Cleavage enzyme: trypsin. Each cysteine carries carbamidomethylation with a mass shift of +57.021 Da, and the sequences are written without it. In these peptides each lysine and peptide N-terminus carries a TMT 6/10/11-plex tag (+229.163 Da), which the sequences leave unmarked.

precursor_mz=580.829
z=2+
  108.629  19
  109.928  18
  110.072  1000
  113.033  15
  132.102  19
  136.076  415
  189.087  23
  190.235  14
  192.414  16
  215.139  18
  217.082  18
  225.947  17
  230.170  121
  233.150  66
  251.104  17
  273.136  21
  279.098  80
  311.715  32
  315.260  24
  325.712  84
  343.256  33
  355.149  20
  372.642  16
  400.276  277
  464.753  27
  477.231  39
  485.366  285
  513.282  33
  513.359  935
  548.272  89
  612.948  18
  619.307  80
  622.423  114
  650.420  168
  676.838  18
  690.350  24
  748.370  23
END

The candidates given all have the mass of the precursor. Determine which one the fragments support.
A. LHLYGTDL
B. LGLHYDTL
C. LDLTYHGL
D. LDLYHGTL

Option: B; peptide: LGLHYDTL. Matched b and y ion counts: 2 for A, 8 for B, 2 for C and 4 for D.

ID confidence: 0.98
Marked peaks: 110.072 [H immonium], 132.102 [y1], 136.076 [Y immonium], 189.087 [int(DT-CO)], 215.139 [y2-H2O], 217.082 [int(DT)], 230.170 [tag ion], 233.150 [y2], 251.104 [int(YD-CO)], 279.098 [int(YD)], 315.260 [a1], 325.712 [b4(2+)], 343.256 [b1], 400.276 [b2], 464.753 [b6(2+)], 485.366 [a3], 513.359 [b3], 622.423 [a4], 650.420 [b4]